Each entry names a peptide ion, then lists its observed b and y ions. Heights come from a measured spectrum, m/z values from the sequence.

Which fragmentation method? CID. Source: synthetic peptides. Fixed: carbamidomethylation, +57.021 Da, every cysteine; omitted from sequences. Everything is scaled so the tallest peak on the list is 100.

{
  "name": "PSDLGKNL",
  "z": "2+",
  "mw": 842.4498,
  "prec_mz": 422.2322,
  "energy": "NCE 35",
  "x": [132.102, 185.092, 246.145, 299.663, 300.119, 356.685, 373.706, 374.240, 413.203, 431.261, 470.225, 544.345, 598.320, 659.372, 712.362, 746.404],
  "rel_int": [2, 13, 14, 4, 25, 12, 2, 4, 100, 22, 7, 19, 37, 34, 5, 25],
  "assignment": ["y1", "b2", "y2", "b6++", "b3", "b7++", "y7++", "y3", "b4", "y4", "b5", "y5", "b6", "y6", "b7", "y7"]
}

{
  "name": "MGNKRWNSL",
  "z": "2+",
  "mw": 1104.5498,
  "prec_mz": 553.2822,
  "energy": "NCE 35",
  "x": [219.134, 303.112, 333.177, 387.197, 402.230, 431.207, 444.219, 459.251, 487.735, 519.256, 587.308, 675.357, 773.388, 803.452, 887.430, 917.495, 974.517],
  "rel_int": [7, 7, 4, 4, 4, 7, 21, 30, 100, 12, 12, 25, 9, 9, 7, 2, 12],
  "assignment": ["y2", "b3", "y3", "b6++", "y6++", "b4", "b7++", "y7++", "b8++", "y4", "b5", "y5", "b6", "y6", "b7", "y7", "y8"]
}

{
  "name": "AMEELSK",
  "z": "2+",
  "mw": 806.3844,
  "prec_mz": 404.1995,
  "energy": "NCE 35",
  "x": [147.113, 203.085, 234.145, 332.127, 347.229, 368.681, 461.170, 476.271, 574.254, 605.314, 661.286, 736.355],
  "rel_int": [1, 21, 5, 3, 3, 8, 1, 8, 3, 100, 2, 5],
  "assignment": ["y1", "b2", "y2", "b3", "y3", "y6++", "b4", "y4", "b5", "y5", "b6", "y6"]
}

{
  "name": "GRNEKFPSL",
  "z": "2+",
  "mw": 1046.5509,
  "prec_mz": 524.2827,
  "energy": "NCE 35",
  "x": [214.130, 219.134, 316.187, 328.173, 366.693, 415.219, 457.215, 458.735, 463.255, 585.310, 591.350, 732.379, 829.432, 834.436],
  "rel_int": [2, 11, 71, 4, 6, 24, 16, 34, 27, 51, 4, 100, 2, 2],
  "assignment": ["b2", "y2", "y3", "b3", "b6++", "b7++", "b4", "b8++", "y4", "b5", "y5", "b6", "b7", "y7"]
}

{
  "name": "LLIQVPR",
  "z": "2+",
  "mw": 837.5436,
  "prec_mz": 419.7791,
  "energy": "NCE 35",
  "x": [227.175, 272.172, 306.695, 340.259, 363.237, 371.240, 468.318, 499.299, 567.386, 612.383, 725.467],
  "rel_int": [53, 15, 56, 16, 5, 21, 7, 47, 9, 100, 4],
  "assignment": ["b2", "y2", "y5++", "b3", "y6++", "y3", "b4", "y4", "b5", "y5", "y6"]
}

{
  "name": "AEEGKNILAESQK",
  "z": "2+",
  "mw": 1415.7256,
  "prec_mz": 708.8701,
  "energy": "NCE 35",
  "x": [201.087, 275.171, 315.148, 330.130, 362.203, 387.151, 394.729, 491.246, 515.246, 528.272, 544.309, 562.283, 571.788, 608.830, 629.289, 635.817, 673.352, 675.367, 742.373, 788.451, 855.457, 902.494, 926.494, 1030.589, 1055.537, 1087.611, 1142.569, 1216.653, 1270.627],
  "rel_int": [4, 4, 5, 4, 43, 4, 1, 31, 17, 1, 38, 76, 5, 71, 17, 2, 25, 74, 30, 32, 36, 100, 25, 10, 37, 25, 8, 13, 8],
  "assignment": ["b2", "y2", "b6++", "b3", "y3", "b4", "y7++", "y4", "b5", "b10++", "y10++", "y5", "b11++", "y11++", "b6", "b12++", "y12++", "y6", "b7", "y7", "b8", "y8", "b9", "y9", "b10", "y10", "b11", "y11", "b12"]
}

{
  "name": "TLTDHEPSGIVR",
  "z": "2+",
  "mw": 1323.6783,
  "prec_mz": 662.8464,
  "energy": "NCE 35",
  "x": [215.139, 274.187, 431.214, 444.293, 447.743, 505.257, 531.325, 555.781, 568.273, 612.323, 628.378, 697.315, 757.420, 894.479, 1009.506, 1051.505, 1110.554, 1150.574],
  "rel_int": [2, 2, 2, 2, 24, 9, 2, 51, 11, 5, 100, 37, 35, 20, 8, 4, 11, 6],
  "assignment": ["b2", "y2", "b4", "y4", "y8++", "y9++", "y5", "y10++", "b5", "y11++", "y6", "b6", "y7", "y8", "y9", "b10", "y10", "b11"]
}

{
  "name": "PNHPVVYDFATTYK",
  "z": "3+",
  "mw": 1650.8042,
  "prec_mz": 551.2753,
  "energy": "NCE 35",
  "x": [175.085, 212.103, 256.639, 273.145, 292.158, 310.176, 322.679, 349.162, 365.692, 404.211, 411.224, 423.206, 446.215, 461.725, 504.737, 512.271, 535.259, 545.283, 570.777, 583.309, 621.301, 644.352, 652.332, 671.825, 720.862, 730.377, 753.357, 777.883, 807.415, 845.404, 922.442, 1008.467, 1107.536],
  "rel_int": [4, 4, 2, 35, 4, 9, 40, 24, 24, 47, 16, 13, 11, 100, 55, 75, 93, 87, 18, 95, 15, 85, 58, 40, 16, 84, 20, 11, 20, 85, 24, 49, 22],
  "assignment": ["b3++", "b2", "y4++", "b5++", "y5++", "y2", "b6++", "b3", "y6++", "b7++", "y3", "y7++", "b4", "b8++", "y8++", "y4", "b9++", "b5", "b10++", "y5", "b11++", "b6", "y11++", "b12++", "y12++", "y6", "b13++", "y13++", "b7", "y7", "b8", "y8", "y9"]
}

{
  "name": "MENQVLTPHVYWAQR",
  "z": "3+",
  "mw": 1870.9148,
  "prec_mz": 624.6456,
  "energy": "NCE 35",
  "x": [261.090, 374.215, 375.133, 480.246, 503.192, 528.772, 560.294, 575.290, 579.296, 602.260, 635.838, 685.372, 715.344, 723.357, 749.402, 806.423, 816.392, 822.426, 870.944, 959.485, 1056.537, 1157.585],
  "rel_int": [11, 2, 3, 18, 7, 20, 4, 4, 83, 18, 32, 38, 17, 10, 13, 100, 3, 4, 22, 3, 3, 2],
  "assignment": ["b2", "y3", "b3", "y7++", "b4", "y8++", "y4", "b10++", "y9++", "b5", "y10++", "y11++", "b6", "y5", "y12++", "y13++", "b7", "y6", "y14++", "y7", "y8", "y9"]
}